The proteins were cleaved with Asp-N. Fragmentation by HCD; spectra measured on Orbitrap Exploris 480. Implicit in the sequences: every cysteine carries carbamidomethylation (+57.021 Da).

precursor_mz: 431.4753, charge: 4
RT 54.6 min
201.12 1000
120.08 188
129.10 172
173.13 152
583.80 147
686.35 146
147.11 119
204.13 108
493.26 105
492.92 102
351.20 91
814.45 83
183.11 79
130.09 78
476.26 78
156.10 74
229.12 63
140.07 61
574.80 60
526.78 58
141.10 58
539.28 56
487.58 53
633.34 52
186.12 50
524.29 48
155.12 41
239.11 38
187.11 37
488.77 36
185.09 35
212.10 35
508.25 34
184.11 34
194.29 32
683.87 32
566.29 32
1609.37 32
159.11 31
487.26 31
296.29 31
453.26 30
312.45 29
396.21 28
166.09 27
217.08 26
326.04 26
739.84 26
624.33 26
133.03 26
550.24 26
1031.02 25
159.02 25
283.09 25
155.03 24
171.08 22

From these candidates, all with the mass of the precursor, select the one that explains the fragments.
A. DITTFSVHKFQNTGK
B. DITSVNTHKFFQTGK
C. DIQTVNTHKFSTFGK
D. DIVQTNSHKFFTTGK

Option C, DIQTVNTHKFSTFGK. Ion types: b and y; matched: 3 for A, 3 for B, 12 for C and 5 for D.

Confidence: 0.99
Peak labels:
201.12: a2
120.08: Imm-F
129.10: y1-H2O
583.80: y10²⁺
686.35: y6
147.11: y1
204.13: y2
351.20: y3
814.45: y7
130.09: y1-NH3
476.26: y8²⁺
229.12: b2
574.80: y10-H2O²⁺
526.78: y9²⁺
539.28: y5
633.34: y11²⁺
186.12: y2-H2O
239.11: TH internal
187.11: y2-NH3
683.87: y12²⁺
624.33: y11-H2O²⁺